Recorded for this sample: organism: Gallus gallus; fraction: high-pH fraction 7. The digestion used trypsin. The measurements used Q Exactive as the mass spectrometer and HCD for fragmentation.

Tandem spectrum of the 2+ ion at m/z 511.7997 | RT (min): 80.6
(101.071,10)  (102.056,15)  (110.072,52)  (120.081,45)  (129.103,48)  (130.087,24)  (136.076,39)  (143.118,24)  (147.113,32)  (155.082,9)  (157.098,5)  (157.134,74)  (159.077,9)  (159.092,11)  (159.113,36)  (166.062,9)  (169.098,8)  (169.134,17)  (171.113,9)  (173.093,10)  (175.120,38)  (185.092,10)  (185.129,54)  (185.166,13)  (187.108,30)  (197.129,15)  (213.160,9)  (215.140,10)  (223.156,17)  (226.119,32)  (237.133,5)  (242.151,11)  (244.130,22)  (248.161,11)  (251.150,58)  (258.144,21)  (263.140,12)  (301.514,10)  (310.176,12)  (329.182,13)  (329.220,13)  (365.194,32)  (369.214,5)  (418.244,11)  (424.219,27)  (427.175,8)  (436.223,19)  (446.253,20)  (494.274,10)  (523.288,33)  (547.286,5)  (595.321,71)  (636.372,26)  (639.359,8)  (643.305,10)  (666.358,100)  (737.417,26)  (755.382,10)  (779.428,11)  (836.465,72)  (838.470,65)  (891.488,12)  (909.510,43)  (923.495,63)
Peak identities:
129.103 → y1-18
130.087 → y1-17
136.076 → imm(Y)
147.113 → y1
157.134 → a2
185.129 → b2
310.176 → y2
369.214 → y6^2
424.219 → y3
446.253 → y8-18^2
523.288 → y4
636.372 → y5
737.417 → y6
838.470 → y7
891.488 → y8-18
909.510 → y8
Sequence: IATTLVNYK - 0.98
Theoretical neutral mass: 1021.5808 Da; Precursor mass error: +4.0 ppm; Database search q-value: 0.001; Precursor neutral mass: 1021.585 Da; Specificity: one end was not made by the enzyme; Order not fixed by the main ion series: none